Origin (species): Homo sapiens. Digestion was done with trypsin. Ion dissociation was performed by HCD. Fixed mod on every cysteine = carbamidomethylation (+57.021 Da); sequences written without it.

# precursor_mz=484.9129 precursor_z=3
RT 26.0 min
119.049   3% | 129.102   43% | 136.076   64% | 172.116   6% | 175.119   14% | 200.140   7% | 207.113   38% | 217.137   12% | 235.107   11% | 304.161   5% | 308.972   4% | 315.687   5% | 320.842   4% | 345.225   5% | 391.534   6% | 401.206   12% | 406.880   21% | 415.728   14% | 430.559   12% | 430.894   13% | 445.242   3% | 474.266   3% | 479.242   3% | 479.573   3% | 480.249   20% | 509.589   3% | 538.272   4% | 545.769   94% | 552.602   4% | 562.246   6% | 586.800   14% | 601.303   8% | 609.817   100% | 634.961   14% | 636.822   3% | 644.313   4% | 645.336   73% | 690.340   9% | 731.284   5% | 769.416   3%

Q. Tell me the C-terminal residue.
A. Arginine (R)

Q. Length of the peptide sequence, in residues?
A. Number of residues: 12.

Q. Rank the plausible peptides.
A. YAKMEAEREAVR, firm

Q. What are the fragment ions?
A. 136.08 imm Y; 175.12 y1; 200.14 internal-AK; 207.11 a2; 235.11 b2; 315.69 y5^2+; 345.23 y3; 406.88 y10^3+; 415.73 y7^2+; 430.56 y11^3+; 430.89 y11^3+ isotope; 474.27 y4; 479.24 prec-NH3^3+; 479.57 prec-NH3^3+ isotope; 480.25 y8^2+; 545.77 y9^2+; 601.30 y10-NH3^2+; 609.82 y10^2+; 636.82 y11-NH3^2+; 645.34 y11^2+